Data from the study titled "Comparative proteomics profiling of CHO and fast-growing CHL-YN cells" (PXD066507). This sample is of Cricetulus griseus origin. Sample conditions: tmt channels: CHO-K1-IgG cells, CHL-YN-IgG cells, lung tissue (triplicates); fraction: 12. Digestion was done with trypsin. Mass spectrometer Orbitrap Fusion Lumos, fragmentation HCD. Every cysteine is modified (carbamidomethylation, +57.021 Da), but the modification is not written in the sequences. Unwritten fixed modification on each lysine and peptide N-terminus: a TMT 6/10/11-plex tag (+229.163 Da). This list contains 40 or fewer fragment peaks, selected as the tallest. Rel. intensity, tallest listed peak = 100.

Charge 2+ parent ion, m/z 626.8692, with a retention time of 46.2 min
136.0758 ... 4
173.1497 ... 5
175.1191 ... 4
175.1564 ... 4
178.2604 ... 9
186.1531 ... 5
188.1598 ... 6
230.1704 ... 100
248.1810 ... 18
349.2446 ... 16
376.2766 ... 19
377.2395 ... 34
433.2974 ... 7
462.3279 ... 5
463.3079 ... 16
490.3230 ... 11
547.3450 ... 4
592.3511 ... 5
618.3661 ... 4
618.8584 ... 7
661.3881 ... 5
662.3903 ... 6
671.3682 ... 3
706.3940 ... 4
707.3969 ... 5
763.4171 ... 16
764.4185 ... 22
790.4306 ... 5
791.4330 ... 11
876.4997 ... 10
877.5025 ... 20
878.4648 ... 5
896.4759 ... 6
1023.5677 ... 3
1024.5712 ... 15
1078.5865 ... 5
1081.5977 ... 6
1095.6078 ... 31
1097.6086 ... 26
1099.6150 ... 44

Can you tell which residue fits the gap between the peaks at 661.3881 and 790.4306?
That is a gap of 129.0425, so it matches glutamate (E) (residue mass 129.0426).

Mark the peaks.
376.2766: y1 +K, 463.3079: y2 +S, 592.3511: y3 +E, 706.3940: y4 +N, 763.4171: y5 +G, 876.4997: y6 +I, 377.2395: b1 +F, 490.3230: b2 +I, 547.3450: b3 +G, 661.3881: b4 +N, 790.4306: b5 +E, 349.2446: a1, 462.3279: a2, 230.1704: whole tag

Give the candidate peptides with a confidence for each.
FIGNESK
Estimated confidence: 99%

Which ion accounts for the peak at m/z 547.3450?
What appears at m/z 547.3450 is b3, namely the first 3 residues (FIG), charge 1+.